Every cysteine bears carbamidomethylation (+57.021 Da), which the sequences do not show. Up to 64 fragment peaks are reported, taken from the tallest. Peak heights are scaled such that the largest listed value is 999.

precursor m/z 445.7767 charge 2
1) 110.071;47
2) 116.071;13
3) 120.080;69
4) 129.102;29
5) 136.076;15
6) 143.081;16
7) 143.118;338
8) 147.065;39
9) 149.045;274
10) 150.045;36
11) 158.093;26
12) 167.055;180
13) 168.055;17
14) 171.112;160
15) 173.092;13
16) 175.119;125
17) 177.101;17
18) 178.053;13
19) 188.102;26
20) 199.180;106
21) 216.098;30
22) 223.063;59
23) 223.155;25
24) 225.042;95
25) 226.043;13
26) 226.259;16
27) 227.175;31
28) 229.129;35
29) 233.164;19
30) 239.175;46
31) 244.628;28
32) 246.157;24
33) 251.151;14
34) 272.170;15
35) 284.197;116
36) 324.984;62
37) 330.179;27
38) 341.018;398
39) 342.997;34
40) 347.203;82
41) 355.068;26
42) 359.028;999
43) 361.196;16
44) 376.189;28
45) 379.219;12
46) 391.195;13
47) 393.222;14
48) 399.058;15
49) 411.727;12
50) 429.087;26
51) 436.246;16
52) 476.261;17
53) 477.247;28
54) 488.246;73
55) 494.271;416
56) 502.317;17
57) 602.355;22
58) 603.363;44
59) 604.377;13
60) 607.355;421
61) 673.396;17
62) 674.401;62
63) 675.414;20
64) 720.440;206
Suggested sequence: GLLLFTAR [near certain, 99%]
Intensity explained: 40% | Backbone bonds with an ion: 6 of 7 | Protein match: Laminin subunit alpha-5 (LAMA5, O15230) | Taxon: Homo sapiens | Measured neutral mass: 889.539 Da
Assignments: F immonium at 120.080, a2 at 143.118, y1-NH3 at 158.093, b2 at 171.112, y1 at 175.119, y2-NH3 at 229.129, y2 at 246.157, b3 at 284.197, y3-NH3 at 330.179, y3 at 347.203, y4-H2O at 476.261, y4-NH3 at 477.247, y4 at 494.271, y5 at 607.355, y6 at 720.440

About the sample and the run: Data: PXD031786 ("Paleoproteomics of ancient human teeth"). The sample is from Homo sapiens. The sample: material: ancient tooth. The protein sample was treated with trypsin for digestion. For these measurements the instrument was Orbitrap Exploris 480.